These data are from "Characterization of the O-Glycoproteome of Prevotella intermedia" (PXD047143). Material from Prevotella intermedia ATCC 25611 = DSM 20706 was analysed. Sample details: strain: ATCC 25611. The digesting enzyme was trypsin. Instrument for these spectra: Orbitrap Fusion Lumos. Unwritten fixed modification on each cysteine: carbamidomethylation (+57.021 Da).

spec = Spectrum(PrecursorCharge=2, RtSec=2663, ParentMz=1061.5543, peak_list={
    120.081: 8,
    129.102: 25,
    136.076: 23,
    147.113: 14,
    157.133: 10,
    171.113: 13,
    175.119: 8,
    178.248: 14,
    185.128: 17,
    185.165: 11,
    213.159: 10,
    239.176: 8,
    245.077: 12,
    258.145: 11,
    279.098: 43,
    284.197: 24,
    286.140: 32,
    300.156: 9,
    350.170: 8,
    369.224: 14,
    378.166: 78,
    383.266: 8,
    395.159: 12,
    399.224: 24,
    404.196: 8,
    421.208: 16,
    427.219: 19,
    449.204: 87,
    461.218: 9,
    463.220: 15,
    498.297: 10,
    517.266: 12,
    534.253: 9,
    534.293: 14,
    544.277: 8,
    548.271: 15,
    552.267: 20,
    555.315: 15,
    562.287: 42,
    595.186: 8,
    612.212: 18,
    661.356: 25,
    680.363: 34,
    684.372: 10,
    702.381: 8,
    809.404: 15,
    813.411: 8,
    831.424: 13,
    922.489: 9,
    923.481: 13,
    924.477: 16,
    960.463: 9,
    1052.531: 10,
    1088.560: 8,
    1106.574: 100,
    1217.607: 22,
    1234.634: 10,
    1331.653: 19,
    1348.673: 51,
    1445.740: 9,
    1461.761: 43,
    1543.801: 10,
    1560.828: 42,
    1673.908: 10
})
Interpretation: YDVAIVLNQPSLEKFEEK
Posterior probability: 99%
Other possibilities: none close
Modified residues: none; Elemental formula: C97H152N22O31; Calculated mass: 2121.0994 Da; Mass error: -2.5 ppm; Backbone bonds with an ion: 13 of 17; Stretches of unproven order: Y1-D2, P10-S11, F15-E17
Annotated peaks:
120.081	Imm-F
129.102	y1-H2O
136.076	Imm-Y
147.113	y1
157.133	internal AI-CO
171.113	internal VA
185.128	internal AI
185.165	internal IV-CO
213.159	internal IV
258.145	y2-H2O
279.098	b2
284.197	internal VAI
286.140	internal DVA
350.170	a3
378.166	b3
383.266	internal VAIV
399.224	internal DVAI
421.208	a4
427.219	internal PSLE
449.204	b4
534.253	y4-H2O
534.293	a5
544.277	b5-H2O
552.267	y4
555.315	internal PSLEK
562.287	b5
661.356	b6
680.363	y5
702.381	internal PSLEKF
809.404	y6
922.489	y7
1088.560	y9-H2O
1106.574	y9
1217.607	y10-NH3
1234.634	y10
1331.653	y11-NH3
1348.673	y11
1461.761	y12
1543.801	y13-NH3
1560.828	y13
1673.908	y14